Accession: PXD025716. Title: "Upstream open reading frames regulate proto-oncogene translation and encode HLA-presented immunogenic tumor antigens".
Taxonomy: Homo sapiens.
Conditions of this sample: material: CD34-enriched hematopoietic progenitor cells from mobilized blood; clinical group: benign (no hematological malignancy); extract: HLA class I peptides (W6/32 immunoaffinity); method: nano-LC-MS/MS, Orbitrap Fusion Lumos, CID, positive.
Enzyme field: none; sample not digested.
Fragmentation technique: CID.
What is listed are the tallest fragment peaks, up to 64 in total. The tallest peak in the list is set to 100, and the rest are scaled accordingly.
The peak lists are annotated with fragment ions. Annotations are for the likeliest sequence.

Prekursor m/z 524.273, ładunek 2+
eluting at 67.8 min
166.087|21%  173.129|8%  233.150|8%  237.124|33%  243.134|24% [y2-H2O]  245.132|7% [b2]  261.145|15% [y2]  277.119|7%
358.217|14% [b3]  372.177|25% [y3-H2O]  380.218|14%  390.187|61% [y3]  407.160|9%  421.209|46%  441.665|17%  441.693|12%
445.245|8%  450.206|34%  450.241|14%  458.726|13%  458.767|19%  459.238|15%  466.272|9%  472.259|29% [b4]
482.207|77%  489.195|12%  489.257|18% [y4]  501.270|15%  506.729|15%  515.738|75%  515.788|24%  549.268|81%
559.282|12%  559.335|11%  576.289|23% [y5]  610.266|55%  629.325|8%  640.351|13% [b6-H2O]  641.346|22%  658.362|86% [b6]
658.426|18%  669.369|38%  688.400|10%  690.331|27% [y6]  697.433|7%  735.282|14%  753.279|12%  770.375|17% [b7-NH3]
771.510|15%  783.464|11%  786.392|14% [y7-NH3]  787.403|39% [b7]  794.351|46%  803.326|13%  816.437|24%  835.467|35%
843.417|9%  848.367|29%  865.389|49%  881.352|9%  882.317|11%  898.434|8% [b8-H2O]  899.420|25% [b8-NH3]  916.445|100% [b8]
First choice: IMLNSVEEI
Probability: 99%
Could also be: none in contention
Theoretical neutral mass: 1046.5318 Da | Explained intensity: 34% | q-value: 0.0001 | From protein: Protein THEMIS (THEMIS, Q8N1K5) | Taxon: Homo sapiens | Measured neutral mass: 1046.531 Da